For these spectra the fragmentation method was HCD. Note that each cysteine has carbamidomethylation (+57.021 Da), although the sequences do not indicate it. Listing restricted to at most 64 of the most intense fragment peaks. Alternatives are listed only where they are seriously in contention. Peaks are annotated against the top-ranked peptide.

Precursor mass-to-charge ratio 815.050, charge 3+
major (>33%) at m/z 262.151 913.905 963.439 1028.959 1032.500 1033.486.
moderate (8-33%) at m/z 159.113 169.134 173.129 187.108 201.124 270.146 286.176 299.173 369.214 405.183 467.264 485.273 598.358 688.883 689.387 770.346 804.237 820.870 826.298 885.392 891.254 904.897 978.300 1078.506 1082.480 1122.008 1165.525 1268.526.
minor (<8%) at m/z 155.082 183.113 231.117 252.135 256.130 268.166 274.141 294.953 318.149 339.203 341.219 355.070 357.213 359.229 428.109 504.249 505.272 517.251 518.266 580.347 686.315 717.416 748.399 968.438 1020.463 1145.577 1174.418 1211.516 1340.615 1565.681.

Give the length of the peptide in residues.
Number of residues: 23.

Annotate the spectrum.
159.113	internal-SV-CO
173.129	a2
183.113	b2-H2O
187.108	internal-SV
201.124	b2
231.117	internal-VM
256.130	internal-SSV-H2O
262.151	y2
270.146	b3-H2O
274.141	internal-SSV
318.149	internal-SVM
369.214	b4-H2O
405.183	internal-SSVM
505.272	y4
518.266	b5
748.399	y6
770.346	y14(2+)
820.870	y15(2+)
885.392	y16(2+)
904.897	y17-H2O(2+)
913.905	y17(2+)
963.439	y18(2+)
1028.959	y19(2+)
1033.486	b10
1078.506	y9
1082.480	b21-H2O(2+)
1122.008	y21(2+)

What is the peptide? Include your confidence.
1. ISSVMVGETEASSSSQDKDKDSR, very strong

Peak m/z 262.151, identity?
m/z 262.151 is labelled y2, which refers to the last 2 residues (SR), charge 1+.